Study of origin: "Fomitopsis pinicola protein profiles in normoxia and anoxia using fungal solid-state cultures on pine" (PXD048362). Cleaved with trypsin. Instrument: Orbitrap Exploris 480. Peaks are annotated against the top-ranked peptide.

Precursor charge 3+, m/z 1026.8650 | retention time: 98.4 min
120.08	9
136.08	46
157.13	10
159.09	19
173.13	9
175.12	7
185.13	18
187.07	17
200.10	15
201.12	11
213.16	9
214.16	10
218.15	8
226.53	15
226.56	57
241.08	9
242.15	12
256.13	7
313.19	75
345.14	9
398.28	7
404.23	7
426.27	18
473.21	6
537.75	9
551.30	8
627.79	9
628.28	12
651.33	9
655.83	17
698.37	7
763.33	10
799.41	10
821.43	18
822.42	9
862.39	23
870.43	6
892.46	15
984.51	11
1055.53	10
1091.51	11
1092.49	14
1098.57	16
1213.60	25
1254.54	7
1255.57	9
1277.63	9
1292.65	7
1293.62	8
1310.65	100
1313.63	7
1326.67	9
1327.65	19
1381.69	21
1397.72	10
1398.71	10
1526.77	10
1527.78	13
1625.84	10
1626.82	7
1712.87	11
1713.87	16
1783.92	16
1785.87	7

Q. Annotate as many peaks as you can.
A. 218.15 = y2 +AK | 404.23 = y3 +W | 551.30 = y4 +F | 698.37 = y5 +F | 799.41 = y6 +T | 1098.57 = y9 +NGK | 1213.60 = y10 +D | 1326.67 = y11 +L | 1397.72 = y12 +A | 1526.77 = y13 +E | 1625.84 = y14 +V | 1712.87 = y15 +S | 1783.92 = y16 +A | 892.46 = y16^2 | 984.51 = y18^2 +AL | 1277.63 = y23^2 | 185.13 = b2 +LA | 313.19 = b3 +Q | 426.27 = b4 +L | 201.12 = y2-NH3 | 157.13 = a2 | 398.28 = a4 | 120.08 = immonium F | 159.09 = immonium W | 1398.71 = y12+i | 1527.78 = y13+i | 1713.87 = y15+i

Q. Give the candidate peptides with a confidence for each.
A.
  LAQLVEDNIDALASVEALDNGKTFFWAK - 99%

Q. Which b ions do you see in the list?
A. b2, b3 and b4.